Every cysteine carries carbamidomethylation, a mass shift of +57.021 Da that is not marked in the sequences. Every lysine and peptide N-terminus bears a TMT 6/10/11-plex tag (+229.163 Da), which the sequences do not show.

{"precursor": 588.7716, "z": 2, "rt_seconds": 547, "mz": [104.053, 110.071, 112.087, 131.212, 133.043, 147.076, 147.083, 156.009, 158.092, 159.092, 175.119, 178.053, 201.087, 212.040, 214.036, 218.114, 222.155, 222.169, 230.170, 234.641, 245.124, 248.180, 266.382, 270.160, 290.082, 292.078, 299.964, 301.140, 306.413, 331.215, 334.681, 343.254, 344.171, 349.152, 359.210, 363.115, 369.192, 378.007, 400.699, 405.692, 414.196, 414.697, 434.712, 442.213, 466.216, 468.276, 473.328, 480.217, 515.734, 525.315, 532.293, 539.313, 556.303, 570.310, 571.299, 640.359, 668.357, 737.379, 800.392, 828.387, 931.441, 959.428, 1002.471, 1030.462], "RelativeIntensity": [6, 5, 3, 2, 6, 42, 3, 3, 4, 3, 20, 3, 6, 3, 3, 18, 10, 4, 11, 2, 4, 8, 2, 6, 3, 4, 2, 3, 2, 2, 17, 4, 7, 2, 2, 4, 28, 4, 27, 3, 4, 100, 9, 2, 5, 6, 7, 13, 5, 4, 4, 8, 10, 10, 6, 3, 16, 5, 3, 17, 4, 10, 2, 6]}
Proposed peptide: THAECMAQ [0.99]
Modifications: only the fixed ones
Molecular formula: C44[13C]4H78N13[15N]O16S2
Calculated mass: 1175.5266 Da
Error: +1.7 ppm
Share of listed intensity explained: 58%
Bond coverage: 7 of 7
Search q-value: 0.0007
Specificity: one end was not made by the enzyme
Fragment matches:
414.697	b5++
147.076	y1
218.114	y2
334.681	b4++
828.387	b5
668.357	b4
480.217	b6++
230.170	intact tag
959.428	b6
539.313	b3
468.276	b2
104.053	imm M
1030.462	b7
201.087	y2-NH3
133.043	imm C(cam)
110.071	imm H
515.734	b7++
363.115	int CMA
292.078	int CM
405.692	b5-H2O++
800.392	a5
290.082	int EC
640.359	a4
1002.471	a7
331.215	b1
349.152	y3

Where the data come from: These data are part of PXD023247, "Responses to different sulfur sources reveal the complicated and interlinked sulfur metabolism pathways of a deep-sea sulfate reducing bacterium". Sampled organism(s): Oceanidesulfovibrio marinus. Sample details: run type: fraction series; strain: CS1; material: cells. Digestion: trypsin. Spectra were acquired by HCD fragmentation; the instrument was Q Exactive Plus.